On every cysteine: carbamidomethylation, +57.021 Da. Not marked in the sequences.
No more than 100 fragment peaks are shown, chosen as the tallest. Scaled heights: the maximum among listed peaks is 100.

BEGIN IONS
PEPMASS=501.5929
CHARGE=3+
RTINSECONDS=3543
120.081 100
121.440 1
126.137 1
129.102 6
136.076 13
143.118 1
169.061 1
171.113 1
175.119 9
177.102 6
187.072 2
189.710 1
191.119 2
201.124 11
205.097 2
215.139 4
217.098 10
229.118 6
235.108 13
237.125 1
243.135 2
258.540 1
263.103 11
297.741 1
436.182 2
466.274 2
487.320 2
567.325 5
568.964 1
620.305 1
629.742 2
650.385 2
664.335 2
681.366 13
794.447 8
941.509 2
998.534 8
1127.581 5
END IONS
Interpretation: FDLEGFLNTYKR
Posterior probability: 99%
Close rivals: none close
Mods: none | Calculated mass: 1501.7565 Da | Mass error: +0.2 ppm | Matched intensity: 86% | Backbone bonds with an ion: 9 of 11 | From protein: Ribosomal silencing factor RsfS (rsfS, A0A086RX22) | Protein positions: 95-106 | Organism: Helicobacter pylori
Labelled peaks: 120.081 immonium F | 136.076 immonium Y | 169.061 internal-EG-H2O | 175.119 y1 | 177.102 internal-GF-CO | 187.072 internal-EG | 201.124 internal-DL-CO | 205.097 internal-GF | 215.139 internal-LE-CO | 229.118 internal-DL | 235.108 a2 | 243.135 internal-LE | 263.103 b2 | 466.274 y3 | 567.325 y4 | 664.335 y5-NH3 | 681.366 y5 | 794.447 y6 | 941.509 y7 | 998.534 y8 | 1127.581 y9

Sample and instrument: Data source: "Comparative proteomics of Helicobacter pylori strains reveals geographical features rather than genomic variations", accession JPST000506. Recorded for this sample: organism: Helicobacter pylori. Enzymatic digestion was performed using trypsin.